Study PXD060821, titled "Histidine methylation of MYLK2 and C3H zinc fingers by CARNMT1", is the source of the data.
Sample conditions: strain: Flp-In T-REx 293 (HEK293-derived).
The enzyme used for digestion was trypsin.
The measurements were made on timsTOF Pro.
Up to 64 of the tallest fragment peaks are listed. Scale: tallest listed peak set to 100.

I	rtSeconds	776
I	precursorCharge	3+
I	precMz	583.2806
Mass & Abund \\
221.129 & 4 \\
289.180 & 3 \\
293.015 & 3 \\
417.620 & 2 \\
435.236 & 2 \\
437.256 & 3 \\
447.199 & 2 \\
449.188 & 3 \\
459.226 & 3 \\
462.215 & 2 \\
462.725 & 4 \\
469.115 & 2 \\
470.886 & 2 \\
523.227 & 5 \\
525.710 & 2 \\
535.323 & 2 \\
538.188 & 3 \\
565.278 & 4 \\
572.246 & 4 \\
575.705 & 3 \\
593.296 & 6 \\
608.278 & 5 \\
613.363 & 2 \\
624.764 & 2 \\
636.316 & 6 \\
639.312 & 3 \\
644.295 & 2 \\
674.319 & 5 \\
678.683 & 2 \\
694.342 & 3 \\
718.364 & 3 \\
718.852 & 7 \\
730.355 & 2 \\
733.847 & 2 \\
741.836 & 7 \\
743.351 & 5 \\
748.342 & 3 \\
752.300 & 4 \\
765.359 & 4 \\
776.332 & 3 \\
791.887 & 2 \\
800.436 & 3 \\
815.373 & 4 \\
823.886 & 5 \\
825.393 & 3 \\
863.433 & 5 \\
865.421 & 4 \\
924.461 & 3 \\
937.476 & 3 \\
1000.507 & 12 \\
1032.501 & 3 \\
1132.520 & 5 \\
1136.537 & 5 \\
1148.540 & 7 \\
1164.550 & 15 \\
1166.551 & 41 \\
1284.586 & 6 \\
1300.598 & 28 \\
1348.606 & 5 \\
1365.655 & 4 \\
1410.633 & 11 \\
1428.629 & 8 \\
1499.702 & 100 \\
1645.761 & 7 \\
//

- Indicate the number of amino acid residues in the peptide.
  A total of 15 residues.

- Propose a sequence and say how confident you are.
  TFAQDGQHQVLSM[+15.9949]NR (confidence 99%)

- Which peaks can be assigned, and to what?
  221.129 -> a2+, 523.227 -> y4+, 593.296 -> y10++, 636.316 -> y5+, 718.364 -> y6-NH3+, 741.836 -> y13-NH3++, 791.887 -> y14-CH4SO++, 815.373 -> y14-NH3++, 823.886 -> y14++, 863.433 -> y7+, 1000.507 -> y8+, 1300.598 -> y11+, 1410.633 -> y12-H2O+, 1499.702 -> y13+